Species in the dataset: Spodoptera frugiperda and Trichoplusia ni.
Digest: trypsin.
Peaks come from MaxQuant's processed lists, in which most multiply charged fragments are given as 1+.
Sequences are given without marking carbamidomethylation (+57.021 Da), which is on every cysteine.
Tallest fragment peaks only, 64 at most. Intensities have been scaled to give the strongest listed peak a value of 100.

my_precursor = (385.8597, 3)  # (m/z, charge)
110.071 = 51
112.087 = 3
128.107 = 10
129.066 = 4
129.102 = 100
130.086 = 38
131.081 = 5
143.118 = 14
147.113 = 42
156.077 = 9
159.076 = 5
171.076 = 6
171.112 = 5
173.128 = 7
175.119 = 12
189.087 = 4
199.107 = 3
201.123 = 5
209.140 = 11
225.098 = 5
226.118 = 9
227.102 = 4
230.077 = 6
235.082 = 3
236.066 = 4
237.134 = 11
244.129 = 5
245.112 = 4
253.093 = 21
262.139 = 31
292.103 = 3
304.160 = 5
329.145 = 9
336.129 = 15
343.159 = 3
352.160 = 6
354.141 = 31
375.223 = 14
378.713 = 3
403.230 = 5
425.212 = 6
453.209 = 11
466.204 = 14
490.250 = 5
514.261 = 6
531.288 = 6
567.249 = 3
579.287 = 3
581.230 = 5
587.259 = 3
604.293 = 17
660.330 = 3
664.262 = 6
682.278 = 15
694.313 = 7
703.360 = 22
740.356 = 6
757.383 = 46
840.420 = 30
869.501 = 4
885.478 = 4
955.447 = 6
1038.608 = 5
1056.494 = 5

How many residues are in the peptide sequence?
A total of 10 residues.

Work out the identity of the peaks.
147.113 -> y1 +K, 262.139 -> y2 +D, 375.223 -> y3 +L, 490.250 -> y4 +D, 604.293 -> y5 +N, 703.360 -> y6 +V, 840.420 -> y7 +H, 955.447 -> y8 +D, 1056.494 -> y9 +T, 201.123 -> b2 +VT, 453.209 -> b4 +DH, 129.102 -> y1-H2O, 130.086 -> y1-NH3, 244.129 -> y2-H2O, 245.112 -> y2-NH3, 173.128 -> a2, 425.212 -> a4, 329.145 -> int VND, 336.129 -> int TDH-H2O, 343.159 -> int NDL, 352.160 -> int DHV, 354.141 -> int TDH, 466.204 -> int DHVN, 110.071 -> imm H

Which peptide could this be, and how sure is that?
VTDHVNDLDK - confident